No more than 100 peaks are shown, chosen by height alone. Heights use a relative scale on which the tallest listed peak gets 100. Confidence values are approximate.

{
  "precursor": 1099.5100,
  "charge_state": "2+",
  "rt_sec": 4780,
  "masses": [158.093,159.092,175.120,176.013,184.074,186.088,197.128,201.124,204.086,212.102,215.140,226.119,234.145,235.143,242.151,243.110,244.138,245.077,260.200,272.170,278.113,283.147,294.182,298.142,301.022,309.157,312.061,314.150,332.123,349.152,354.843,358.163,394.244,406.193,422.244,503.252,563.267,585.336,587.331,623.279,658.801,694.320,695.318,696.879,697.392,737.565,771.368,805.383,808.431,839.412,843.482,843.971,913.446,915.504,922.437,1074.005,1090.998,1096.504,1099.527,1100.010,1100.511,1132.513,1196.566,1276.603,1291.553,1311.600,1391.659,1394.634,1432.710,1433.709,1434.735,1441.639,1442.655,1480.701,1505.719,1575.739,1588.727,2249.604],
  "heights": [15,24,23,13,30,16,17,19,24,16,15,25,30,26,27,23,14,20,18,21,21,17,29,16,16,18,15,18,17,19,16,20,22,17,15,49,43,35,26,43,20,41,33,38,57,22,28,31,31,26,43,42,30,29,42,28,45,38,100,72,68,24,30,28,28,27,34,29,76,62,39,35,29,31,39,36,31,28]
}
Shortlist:
  DELQHALDEAEAALEAEESK (prob. 0.90)
PTMs: none
Elemental formula: C91H144N24O39
Calculated monoisotopic mass: 2197.0023 Da
Matched intensity: 17%
Bonds covered: 8 of 19
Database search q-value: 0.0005
Neutral mass: 2197.005 Da
Order taken from the database: D1-E2, Q4-H5, L7-D8, E9-A13, L14-E15, A16-E18, S19-K20
Interpreted peaks: y2+ 234.145, y5+ 563.267, y7+ 805.383, y12+ 1276.603, y15+ 1575.739, b2+ 245.077, b3+ 358.163, b5+ 623.279, b6+ 694.320, b8+ 922.437, p-NH3++ 1090.998, b6+ 13C 695.318

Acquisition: Digestion protease: trypsin. Precursors were fragmented using HCD.